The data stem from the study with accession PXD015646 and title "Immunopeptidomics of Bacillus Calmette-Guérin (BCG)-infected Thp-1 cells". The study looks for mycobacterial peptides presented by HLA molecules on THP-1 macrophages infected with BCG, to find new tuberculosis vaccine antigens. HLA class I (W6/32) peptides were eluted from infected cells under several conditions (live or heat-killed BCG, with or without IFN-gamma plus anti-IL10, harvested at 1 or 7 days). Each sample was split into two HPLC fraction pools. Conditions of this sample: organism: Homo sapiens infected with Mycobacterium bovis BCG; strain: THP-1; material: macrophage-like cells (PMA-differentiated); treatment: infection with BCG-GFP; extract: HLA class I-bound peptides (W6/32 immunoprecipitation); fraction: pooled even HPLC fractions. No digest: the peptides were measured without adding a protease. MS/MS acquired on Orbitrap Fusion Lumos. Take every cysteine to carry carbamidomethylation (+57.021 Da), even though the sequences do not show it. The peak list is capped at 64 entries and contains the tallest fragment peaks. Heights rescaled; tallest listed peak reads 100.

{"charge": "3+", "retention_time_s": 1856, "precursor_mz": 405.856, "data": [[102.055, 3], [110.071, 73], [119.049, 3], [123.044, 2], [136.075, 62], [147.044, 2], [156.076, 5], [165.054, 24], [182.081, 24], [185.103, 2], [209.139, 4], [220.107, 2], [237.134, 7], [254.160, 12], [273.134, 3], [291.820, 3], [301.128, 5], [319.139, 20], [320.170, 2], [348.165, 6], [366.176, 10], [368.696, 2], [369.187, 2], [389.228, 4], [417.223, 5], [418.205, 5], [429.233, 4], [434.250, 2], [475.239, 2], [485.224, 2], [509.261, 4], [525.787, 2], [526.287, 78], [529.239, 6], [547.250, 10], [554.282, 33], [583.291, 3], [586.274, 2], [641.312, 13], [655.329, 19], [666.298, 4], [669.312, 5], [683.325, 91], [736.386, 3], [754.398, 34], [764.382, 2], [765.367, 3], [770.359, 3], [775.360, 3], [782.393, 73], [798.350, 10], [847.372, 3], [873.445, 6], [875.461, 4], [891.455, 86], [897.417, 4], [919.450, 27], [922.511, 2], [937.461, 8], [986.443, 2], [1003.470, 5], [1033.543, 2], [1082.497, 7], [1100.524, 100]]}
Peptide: DPRYHEVHY (almost certain, 99%)
Chemical formula: C55H74N16O16
Intensity explained: 61%
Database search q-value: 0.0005
Protein: 28S rRNA (cytosine-C(5))-methyltransferase (NSUN5, Q96P11)
Order taken from the database: Y4-H5
Fragment assignments: y1 (182.081), y2 (319.139), y3 (418.205), y4 (547.250), y6 (847.372), y7 (1003.470), y8 (1100.524), b3 (369.187), b5 (669.312), b6 (798.350), b7 (897.417), y2-H2O (301.128), y4-H2O (529.239), y5-H2O (666.298), y7-NH3 (986.443), a5 (641.312), a6 (770.359), int. HEV-H2O (348.165), int. HEV (366.176), int. PRY (417.223), int. PRYH (554.282), int. RYHE (586.274), int. PRYHE (683.325), int. PRYHEV (782.393), E immonium (102.055), H immonium (110.071), Y immonium (136.075)